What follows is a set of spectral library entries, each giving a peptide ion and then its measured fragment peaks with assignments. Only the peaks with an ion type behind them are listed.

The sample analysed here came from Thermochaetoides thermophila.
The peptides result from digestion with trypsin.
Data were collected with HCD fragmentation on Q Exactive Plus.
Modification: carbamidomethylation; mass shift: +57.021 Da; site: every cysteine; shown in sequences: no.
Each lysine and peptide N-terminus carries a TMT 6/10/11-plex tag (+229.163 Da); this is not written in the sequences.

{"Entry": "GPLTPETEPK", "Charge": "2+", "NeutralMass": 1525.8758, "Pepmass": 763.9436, "mass": [230.169, 287.191, 376.274, 469.333, 473.327, 497.327, 570.380, 598.375, 703.420, 754.941, 824.470, 925.518, 929.512, 1026.563, 1030.565, 1054.560, 1240.690], "int": [100, 18, 45, 8, 94, 21, 11, 67, 14, 20, 12, 7, 88, 11, 17, 49, 18], "label": ["intact tag", "b1", "y1", "a3", "y2", "b3", "a4", "b4", "y4", "parent-H2O(2+)", "b6", "b7", "y6", "a8", "y7", "b8", "y9"]}
Probability: 99%

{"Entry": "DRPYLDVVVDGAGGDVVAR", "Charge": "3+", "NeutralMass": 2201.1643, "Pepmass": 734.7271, "mass": [136.075, 175.118, 230.169, 251.151, 444.292, 495.265, 544.799, 580.337, 594.333, 616.340, 643.867, 673.362, 701.381, 728.726, 729.891, 744.395, 765.412, 801.419, 879.945, 916.446, 929.481, 972.495, 989.522, 1015.515, 1071.563, 1088.593, 1114.582, 1159.669, 1187.657, 1213.651], "int": [9, 21, 17, 5, 22, 100, 37, 11, 51, 6, 19, 26, 48, 10, 18, 16, 9, 65, 24, 61, 10, 15, 15, 43, 6, 15, 12, 7, 13, 19], "label": ["imm Y", "y1", "intact tag", "b2(2+)", "y4", "b6(2+)", "b7(2+)", "b3-H2O", "b8(2+)", "y6", "b9(2+)", "y7", "b10(2+)", "parent-H2O(3+)", "b11(2+)", "y8", "b12(2+)", "y9", "b15(2+)", "y10", "b16(2+)", "b6-NH3", "b6", "y11", "b7-NH3", "b7", "y12", "a8", "b8", "y13"]}
Probability: 99%